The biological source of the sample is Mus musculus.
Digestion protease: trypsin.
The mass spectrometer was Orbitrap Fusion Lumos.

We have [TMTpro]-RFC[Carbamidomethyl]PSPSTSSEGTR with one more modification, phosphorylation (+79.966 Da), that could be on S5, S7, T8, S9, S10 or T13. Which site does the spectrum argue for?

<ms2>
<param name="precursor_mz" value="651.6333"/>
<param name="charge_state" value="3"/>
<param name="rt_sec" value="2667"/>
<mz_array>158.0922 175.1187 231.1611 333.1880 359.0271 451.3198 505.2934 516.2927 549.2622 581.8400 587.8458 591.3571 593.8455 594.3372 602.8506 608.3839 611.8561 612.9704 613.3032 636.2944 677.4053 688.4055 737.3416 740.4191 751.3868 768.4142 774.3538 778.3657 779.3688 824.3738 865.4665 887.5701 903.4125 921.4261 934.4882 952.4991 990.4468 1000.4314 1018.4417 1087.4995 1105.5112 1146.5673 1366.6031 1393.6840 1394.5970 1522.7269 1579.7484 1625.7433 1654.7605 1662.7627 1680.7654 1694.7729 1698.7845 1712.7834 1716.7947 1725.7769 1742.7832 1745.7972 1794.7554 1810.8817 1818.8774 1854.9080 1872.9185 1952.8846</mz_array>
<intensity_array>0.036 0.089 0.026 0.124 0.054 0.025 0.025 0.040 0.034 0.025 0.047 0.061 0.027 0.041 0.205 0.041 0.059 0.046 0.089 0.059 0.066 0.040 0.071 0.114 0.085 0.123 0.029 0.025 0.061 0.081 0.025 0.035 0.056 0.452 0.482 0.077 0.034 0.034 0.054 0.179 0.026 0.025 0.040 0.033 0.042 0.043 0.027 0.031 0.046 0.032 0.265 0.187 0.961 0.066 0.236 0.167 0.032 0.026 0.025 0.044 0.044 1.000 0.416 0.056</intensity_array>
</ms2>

Fits S5, not S7: y8 at 824.3738 and y9 at 921.4261. When tested against y8 at 824.3738 and y9 at 921.4261, the placement at S5 holds and the placement at T8 does not. The modification must be on S5, not on S9, to fit y6 at 636.2944, y8 at 824.3738 and y9 at 921.4261. S5 carries the modification: [TMTpro]-RFC[Carbamidomethyl]PS[Phospho]PSTSSEGTR.

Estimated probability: 99%
Labelled peaks:
mz,ion
175.1187,y1
333.1880,y3
549.2622,y5
636.2944,y6
737.3416,y7
824.3738,y8
921.4261,y9
231.1611,b1(2+)
608.3839,b2
768.4142,b3
865.4665,b4
158.0922,y1-17
903.4125,y9-18
990.4468,y10-98
1087.4995,y11-98
1394.5970,y13-98
591.3571,b2-17
751.3868,b3-17
934.4882,b5-98
1393.6840,b10-98
1522.7269,b11-98
1579.7484,b12-98
740.4191,a3
1952.8846,parent